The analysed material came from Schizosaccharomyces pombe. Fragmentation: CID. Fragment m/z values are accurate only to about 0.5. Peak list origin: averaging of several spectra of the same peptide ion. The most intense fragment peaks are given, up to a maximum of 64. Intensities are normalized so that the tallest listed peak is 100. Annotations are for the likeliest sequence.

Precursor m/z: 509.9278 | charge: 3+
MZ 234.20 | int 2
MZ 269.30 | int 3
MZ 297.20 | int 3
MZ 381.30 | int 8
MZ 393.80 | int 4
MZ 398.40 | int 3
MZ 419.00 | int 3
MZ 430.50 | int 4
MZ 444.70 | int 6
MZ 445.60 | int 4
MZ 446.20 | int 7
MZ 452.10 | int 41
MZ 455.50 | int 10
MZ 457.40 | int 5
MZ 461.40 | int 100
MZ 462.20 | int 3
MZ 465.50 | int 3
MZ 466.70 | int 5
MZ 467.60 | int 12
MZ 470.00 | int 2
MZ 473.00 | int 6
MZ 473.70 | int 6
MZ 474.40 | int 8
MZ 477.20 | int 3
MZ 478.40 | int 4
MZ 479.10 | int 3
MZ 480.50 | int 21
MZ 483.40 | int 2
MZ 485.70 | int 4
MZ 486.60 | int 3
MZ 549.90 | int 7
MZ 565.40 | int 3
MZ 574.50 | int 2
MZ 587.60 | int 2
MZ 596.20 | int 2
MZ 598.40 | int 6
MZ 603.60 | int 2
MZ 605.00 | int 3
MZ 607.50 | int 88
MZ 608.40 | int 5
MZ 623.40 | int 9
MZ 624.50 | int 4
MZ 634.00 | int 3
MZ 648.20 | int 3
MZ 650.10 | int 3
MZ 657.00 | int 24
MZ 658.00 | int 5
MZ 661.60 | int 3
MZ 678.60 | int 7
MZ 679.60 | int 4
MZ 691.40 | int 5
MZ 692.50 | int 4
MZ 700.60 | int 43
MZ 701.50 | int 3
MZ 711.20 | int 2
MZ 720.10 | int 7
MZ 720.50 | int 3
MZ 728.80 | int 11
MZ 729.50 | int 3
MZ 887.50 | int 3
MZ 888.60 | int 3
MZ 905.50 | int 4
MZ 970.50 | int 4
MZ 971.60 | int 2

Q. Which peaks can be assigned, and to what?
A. 234.20 [y2 +SK], 381.30 [y3 +F], 623.40 [y5 +EL], 970.50 [y8 +PSY], 607.50 [y10^2 +DK], 657.00 [y11^2 +V], 700.60 [y12^2 +S], 467.60 [y12^3], 728.80 [y13^2 +G], 905.50 [b9], 480.50 [y13-H2O^3], 297.20 [b4-H2O], 461.40 [y12-H2O^3 or b13^3], 624.50 [y5 13C], 971.60 [y8 13C]

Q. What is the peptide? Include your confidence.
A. AGSVDKPSYELFSK, 0.99

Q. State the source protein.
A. Probable ATP-citrate synthase subunit 1 (SPBC1703.07, Q9P7W3), residues 2 to 15.